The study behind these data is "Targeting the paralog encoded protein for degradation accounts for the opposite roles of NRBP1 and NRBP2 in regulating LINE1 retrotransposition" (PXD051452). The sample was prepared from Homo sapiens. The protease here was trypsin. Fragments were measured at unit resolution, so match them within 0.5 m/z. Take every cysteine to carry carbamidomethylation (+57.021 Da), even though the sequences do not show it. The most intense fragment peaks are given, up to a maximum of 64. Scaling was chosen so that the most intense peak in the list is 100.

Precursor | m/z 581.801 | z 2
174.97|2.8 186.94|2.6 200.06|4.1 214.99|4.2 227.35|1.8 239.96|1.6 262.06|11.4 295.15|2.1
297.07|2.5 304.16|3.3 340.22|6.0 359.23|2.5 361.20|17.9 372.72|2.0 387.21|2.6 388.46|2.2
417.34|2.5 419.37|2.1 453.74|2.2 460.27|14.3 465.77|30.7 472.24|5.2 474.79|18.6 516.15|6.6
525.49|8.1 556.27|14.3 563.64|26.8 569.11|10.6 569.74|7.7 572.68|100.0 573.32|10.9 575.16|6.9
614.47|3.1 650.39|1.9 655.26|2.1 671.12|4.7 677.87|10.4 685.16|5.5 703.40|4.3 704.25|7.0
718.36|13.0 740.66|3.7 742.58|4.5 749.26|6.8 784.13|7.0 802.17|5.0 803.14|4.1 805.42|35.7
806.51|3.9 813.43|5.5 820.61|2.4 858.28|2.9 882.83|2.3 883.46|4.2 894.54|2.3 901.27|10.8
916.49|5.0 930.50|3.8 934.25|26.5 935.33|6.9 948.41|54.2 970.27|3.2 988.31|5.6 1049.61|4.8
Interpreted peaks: y1 at 174.97 | y2 at 262.06 | y3 at 361.20 | y4 at 460.27 | y5(2+) at 295.15 | y6 at 718.36 | y7 at 805.42 | y8 at 948.41 | y8(2+) at 474.79 | y9 at 1049.61 | y9(2+) at 525.49 | b6 at 703.40 | y8-18 at 930.50 | y8-18(2+) at 465.77 | b3-18 at 340.22 | b5-18 at 556.27 | b8-18 at 883.46 | prec-18(2+) at 572.68 | y7 isotope at 806.51
Shortlist:
* ITE[Methyl]SEEVVSR | 90%
Modifications: methylation on E3 | Chemical formula: C48H83N13O20 | Bond coverage: 9 of 9 | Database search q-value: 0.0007 | Source protein: Prelamin-A/C (LMNA, P02545) | Location: 63-72 | Taxon: Homo sapiens